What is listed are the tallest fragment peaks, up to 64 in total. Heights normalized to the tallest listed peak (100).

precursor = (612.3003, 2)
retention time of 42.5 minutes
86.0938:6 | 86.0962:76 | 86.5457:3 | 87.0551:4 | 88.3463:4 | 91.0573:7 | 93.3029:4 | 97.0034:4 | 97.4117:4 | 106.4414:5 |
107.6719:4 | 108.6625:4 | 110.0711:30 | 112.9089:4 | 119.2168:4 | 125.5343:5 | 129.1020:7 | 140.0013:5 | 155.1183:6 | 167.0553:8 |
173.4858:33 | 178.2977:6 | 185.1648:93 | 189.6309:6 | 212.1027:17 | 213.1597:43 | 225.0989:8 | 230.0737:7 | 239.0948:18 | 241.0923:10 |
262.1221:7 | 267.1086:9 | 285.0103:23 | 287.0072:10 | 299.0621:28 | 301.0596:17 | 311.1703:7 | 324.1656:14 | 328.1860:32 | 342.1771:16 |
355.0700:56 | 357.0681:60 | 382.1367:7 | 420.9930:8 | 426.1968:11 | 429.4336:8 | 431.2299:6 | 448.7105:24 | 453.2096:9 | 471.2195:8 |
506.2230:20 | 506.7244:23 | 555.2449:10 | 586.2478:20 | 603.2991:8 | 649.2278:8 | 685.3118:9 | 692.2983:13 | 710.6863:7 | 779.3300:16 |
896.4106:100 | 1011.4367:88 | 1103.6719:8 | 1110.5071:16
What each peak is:
86.0962 → immonium L/I
87.0551 → immonium N
110.0711 → immonium H
185.1648 → a2+
212.1027 → internal-PN
213.1597 → b2+
225.0989 → internal-HS
267.1086 → internal-EH
311.1703 → internal-PNV
324.1656 → y3-H2O+
328.1860 → b3+
342.1771 → y3+
382.1367 → internal-DEH
426.1968 → internal-VDPN
448.7105 → y8++
453.2096 → y4-H2O+
471.2195 → y4+
506.2230 → y9++
506.7244 → y9++ isotope
555.2449 → internal-PNVDE
586.2478 → y5+
603.2991 → precursor-H2O++
685.3118 → y6+
692.2983 → internal-PNVDEH
896.4106 → y8+
1011.4367 → y9+
1110.5071 → y10+
Rank 1: IVDPNVDEHSV
Estimated confidence: 0.99
Modifications: none
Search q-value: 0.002
Measured neutral mass: 1222.586 Da
Order taken from the database: P4-N5, H9-V11

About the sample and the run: Species of origin: Homo sapiens. Experimental condition: run type: fraction series; strain: SK-N-MC expressing HLA-A*02:01; material: cells; health: Ewing sarcoma; treatment: interferon gamma; dose: 100 IU/mL; time: 24 h; extract: HLA class I peptides (bb7.2 immunoprecipitation); fraction: 2. These peptides were analyzed without prior protease digestion. Fragmentation by HCD; spectra measured on Orbitrap Fusion.